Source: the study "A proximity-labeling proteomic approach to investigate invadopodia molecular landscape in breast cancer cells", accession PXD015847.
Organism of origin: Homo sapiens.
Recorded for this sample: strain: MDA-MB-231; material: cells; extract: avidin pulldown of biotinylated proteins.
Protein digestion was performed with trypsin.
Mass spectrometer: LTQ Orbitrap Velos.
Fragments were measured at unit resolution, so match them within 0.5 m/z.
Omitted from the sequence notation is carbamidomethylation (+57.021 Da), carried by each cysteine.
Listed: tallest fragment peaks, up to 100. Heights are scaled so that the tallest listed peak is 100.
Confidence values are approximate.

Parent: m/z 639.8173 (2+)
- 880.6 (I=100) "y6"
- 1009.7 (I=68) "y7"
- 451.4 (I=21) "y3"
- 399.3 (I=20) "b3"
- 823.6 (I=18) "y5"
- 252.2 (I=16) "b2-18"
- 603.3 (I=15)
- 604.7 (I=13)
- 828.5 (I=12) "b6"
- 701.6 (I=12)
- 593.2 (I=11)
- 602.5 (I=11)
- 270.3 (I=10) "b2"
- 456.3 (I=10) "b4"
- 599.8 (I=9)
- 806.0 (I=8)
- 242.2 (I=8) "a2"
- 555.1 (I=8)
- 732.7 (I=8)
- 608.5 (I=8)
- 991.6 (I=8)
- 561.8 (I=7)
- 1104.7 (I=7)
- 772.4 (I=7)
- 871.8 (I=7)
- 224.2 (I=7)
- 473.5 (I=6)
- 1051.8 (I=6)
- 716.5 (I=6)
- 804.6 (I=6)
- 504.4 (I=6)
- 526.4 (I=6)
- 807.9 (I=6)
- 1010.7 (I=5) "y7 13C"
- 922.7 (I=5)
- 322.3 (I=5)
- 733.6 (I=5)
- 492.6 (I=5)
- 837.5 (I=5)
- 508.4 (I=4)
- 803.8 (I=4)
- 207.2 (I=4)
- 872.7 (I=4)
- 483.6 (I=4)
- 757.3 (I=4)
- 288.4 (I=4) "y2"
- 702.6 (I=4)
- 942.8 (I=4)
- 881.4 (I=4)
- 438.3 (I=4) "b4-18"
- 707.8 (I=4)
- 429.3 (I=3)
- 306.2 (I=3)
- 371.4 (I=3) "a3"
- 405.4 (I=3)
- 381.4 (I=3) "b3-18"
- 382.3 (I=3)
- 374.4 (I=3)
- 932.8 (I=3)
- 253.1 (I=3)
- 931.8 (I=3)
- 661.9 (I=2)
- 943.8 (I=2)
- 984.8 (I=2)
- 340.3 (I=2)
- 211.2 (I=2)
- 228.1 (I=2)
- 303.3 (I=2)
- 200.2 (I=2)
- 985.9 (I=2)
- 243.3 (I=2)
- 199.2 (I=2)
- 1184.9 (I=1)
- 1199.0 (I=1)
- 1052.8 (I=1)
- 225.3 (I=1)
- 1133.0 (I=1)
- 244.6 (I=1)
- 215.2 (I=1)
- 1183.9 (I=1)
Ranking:
* (+42.01)-NLEGWWYIR	85%
Elemental formula: C62H83N15O15
Theoretical neutral mass: 1277.6193 Da
Precursor error: +0.6 ppm
Order not shown by the fragments: N1-L2, I8-R9